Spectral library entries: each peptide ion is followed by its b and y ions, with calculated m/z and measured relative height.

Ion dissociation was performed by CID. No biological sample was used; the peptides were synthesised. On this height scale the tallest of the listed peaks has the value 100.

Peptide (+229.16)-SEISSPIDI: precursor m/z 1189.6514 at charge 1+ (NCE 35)
446.245 13 b2
559.329 17 b3
646.361 16 b4
733.393 38 b5
830.446 2 b6
943.530 20 b7
1058.557 100 b8

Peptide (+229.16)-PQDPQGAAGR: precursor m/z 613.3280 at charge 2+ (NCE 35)
431.236 2 y5
455.282 3 b2
559.295 2 y6
570.308 99 b3
656.347 100 y7
795.420 1 b5
923.478 3 b7
994.516 2 b8
1051.537 2 b9

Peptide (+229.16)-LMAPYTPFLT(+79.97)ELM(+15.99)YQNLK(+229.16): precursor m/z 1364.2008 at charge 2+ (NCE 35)
474.295 7 b2
489.360 2 y2
545.332 17 b3
603.403 3 y3
642.385 1 b4
731.461 2 y4
732.854 2 y9 2+
805.448 7 b5
862.930 15 y11 2+
894.525 5 y5
906.496 14 b6
1003.548 1 b7
1041.560 2 y6
1043.512 4 y14 2+
1092.038 6 y15 2+
1150.617 4 b8
1154.644 4 y7
1193.077 2 y17 2+
1263.701 5 b9
1283.687 100 y8
1724.853 7 y11
1821.906 4 y12
1922.954 1 y13

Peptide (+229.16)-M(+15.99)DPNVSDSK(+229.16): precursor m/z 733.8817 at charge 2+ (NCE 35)
463.308 48 y2
492.233 38 b2
665.367 5 y4
975.531 100 y7
1004.456 29 b7
1090.558 5 y8

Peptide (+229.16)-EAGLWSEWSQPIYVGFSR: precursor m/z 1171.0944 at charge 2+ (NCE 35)
359.213 9 b1
409.219 4 y3
430.250 10 b2
466.241 21 y4
487.271 31 b3
565.309 9 y5
577.304 3 y10 2+
600.355 47 b4
670.343 1 y11 2+
728.373 32 y6
734.865 12 y12 2+
778.381 4 y13 2+
786.435 44 b5
841.457 4 y7
871.420 8 y14 2+
873.467 40 b6
927.962 12 y15 2+
938.509 100 y8
956.473 5 y16 2+
991.992 8 y17 2+
1002.509 56 b7
1066.568 44 y9
1153.600 81 y10
1188.589 21 b8
1275.621 26 b9
1339.679 59 y11
1403.679 53 b10
1468.722 28 y12
1500.732 6 b11
1555.754 56 y13
1613.816 14 b12
1741.833 31 y14
1776.879 8 b13
1854.917 4 y15
1875.948 9 b14
1911.939 24 y16
1982.976 18 y17

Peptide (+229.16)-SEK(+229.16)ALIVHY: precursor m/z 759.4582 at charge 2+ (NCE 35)
319.140 17 y2
418.208 7 y3
437.774 4 b4 2+
446.245 3 b2
494.316 19 b5 2+
531.293 4 y4
536.839 5 y7 2+
550.858 46 b6 2+
600.392 98 b7 2+
644.377 2 y5
668.921 100 b8 2+
715.414 5 y6
803.503 1 b3
874.540 4 b4
987.624 13 b5
1072.672 5 y7
1100.708 29 b6
1199.776 46 b7
1201.714 2 y8

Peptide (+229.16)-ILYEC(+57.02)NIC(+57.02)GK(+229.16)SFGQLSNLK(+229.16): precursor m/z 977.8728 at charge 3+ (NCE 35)
343.254 17 b1
376.276 18 y1
456.338 18 b2
489.360 12 y2
568.337 1 y8 2+
603.403 9 y3
611.853 2 y9 2+
619.402 13 b3
690.435 26 y4
748.444 21 b4
790.482 5 y10 2+
803.519 22 y5
818.993 22 y11 2+
855.460 40 b10 2+
898.976 73 b11 2+
908.475 7 b5
931.577 10 y6
955.550 18 y13 2+
988.599 20 y7
1001.021 13 b13 2+
1012.572 14 y14 2+
1022.518 11 b6
1065.050 38 b14 2+
1092.587 42 y15 2+
1121.592 31 b15 2+
1135.667 24 y8
1157.108 31 y16 2+
1165.108 7 b16 2+
1222.129 14 b17 2+
1222.699 35 y9
1238.640 73 y17 2+
1278.671 32 b18 2+
1295.633 100 b8
1352.654 29 b9
1579.957 1 y10
1636.979 4 y11
1709.912 3 b10
1797.009 9 y12
1944.012 1 b12